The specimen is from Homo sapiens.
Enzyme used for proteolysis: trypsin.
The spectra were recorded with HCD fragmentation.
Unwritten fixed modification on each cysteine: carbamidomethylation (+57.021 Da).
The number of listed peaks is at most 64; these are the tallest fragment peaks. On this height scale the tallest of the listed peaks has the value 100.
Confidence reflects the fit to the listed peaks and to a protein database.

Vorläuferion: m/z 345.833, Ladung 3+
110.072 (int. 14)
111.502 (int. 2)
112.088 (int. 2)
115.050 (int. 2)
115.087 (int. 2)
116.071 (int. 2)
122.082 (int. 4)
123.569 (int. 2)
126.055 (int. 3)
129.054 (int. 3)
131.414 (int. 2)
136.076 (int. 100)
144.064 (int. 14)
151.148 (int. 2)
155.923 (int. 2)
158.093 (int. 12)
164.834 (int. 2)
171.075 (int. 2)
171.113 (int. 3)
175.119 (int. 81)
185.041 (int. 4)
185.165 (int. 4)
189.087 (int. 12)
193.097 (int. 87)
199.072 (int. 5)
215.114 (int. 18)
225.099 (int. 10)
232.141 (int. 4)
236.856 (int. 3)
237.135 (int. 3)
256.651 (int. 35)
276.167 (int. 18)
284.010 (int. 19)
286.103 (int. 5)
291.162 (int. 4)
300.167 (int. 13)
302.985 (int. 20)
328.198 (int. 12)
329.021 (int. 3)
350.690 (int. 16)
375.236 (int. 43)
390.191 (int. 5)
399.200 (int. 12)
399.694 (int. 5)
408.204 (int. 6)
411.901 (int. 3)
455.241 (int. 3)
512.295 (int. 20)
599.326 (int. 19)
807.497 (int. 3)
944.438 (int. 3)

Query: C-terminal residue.
The residue is arginine (R).

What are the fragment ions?
136.076 is imm. Y; 193.097 is a2; 175.119 is y1; 375.236 is y3; 256.651 is y4^2+; 512.295 is y4; 599.326 is y5; 276.167 is y2; 350.690 is y6^2+; 110.072 is imm. H; 300.167 is y5^2+; 399.200 is y7-H2O^2+; 189.087 is internal-TS; 158.093 is y1-NH3; 225.099 is internal-SH; 408.204 is y7^2+; 399.694 is y7-NH3^2+; 291.162 is y5-H2O^2+; 237.135 is internal-HV; 112.088 is imm. R-NH3; 171.075 is internal-TS-H2O

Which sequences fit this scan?
GYDTSHVTR
Probability: 0.99

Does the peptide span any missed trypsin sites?
No missed cleavages.

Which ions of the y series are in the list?
y1, y2, y3, y4, y5, y6 and y7.

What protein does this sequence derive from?
Protein Wnt-2 (WNT2, P09544), residues 312 to 320.

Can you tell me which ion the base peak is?
The annotation at m/z 136.076 is imm. Y, which stands for the immonium ion of tyrosine.